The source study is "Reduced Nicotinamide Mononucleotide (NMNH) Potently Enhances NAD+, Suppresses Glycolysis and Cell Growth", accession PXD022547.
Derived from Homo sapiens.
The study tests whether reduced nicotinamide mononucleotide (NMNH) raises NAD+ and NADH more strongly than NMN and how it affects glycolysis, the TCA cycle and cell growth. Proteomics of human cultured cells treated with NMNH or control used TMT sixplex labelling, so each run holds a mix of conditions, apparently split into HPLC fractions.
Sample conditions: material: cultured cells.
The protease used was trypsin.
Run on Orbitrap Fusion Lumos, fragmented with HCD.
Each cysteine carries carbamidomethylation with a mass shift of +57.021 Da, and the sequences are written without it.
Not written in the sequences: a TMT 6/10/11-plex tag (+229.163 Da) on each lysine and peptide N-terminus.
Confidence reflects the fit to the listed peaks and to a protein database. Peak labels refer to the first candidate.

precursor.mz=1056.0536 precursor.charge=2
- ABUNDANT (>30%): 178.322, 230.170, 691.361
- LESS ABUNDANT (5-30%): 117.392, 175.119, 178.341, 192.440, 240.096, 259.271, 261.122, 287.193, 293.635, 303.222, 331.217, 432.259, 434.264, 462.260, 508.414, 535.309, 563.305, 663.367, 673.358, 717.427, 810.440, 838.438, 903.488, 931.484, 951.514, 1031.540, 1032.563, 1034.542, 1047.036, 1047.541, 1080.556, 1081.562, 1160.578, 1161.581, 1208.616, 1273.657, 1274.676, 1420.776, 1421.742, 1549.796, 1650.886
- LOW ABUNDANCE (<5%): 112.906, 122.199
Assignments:
175.119  y1
230.170  intact tag
303.222  a1
331.217  b1
432.259  y4
434.264  a2
462.260  b2
535.309  a3
563.305  b3
663.367  a4
673.358  b4-H2O
691.361  b4
717.427  y7
810.440  a5
838.438  b5
903.488  y9
951.514  b6
1031.540  y10
1047.036  precursor-H2O++
1047.541  precursor-NH3++
1080.556  b7
1081.562  b7 isotope
1160.578  y11
1161.581  y11 isotope
1208.616  b8
1273.657  y12
Best match: TMTQFLEQGEATLSVAR 99%
PTMs: only the fixed ones
Monoisotopic mass: 2110.0931 Da
Precursor error: -0.2 ppm
Share of listed intensity explained: 59%
Bonds covered: 11 of 16
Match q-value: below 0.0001
Precursor neutral mass: 2110.093 Da
Residues whose order the peaks leave open: G9-E10, A11-L13, S14-A16